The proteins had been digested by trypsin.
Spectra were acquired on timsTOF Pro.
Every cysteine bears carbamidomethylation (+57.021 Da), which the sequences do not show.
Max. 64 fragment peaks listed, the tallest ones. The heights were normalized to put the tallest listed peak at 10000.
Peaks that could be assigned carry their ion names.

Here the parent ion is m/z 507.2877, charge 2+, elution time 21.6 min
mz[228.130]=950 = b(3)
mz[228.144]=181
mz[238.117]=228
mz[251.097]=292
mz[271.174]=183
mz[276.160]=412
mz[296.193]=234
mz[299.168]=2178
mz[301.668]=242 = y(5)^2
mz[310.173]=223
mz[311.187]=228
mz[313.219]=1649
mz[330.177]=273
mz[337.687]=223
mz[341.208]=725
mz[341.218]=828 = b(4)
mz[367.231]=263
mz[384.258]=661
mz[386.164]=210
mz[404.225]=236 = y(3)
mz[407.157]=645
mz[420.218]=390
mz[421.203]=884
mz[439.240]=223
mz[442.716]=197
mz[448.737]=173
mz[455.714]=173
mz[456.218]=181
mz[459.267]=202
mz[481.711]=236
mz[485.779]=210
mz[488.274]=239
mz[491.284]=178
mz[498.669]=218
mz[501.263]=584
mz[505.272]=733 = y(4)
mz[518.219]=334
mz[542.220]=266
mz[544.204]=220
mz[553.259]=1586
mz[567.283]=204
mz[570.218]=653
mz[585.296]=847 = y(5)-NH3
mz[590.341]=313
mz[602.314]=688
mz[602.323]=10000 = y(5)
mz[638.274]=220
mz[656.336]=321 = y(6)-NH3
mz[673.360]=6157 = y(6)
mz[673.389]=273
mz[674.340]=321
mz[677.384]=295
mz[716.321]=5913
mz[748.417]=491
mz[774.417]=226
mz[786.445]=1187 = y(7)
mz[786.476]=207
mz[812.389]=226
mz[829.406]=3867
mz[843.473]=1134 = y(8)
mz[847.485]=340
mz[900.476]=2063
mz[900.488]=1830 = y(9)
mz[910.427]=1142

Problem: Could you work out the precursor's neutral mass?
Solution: It is 1012.561 Da, since (m/z − 1.00728) × 2 gives that value.

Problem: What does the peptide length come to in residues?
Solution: 10 residues.

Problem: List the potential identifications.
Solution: LGGLAPTQTR (prob. 99%)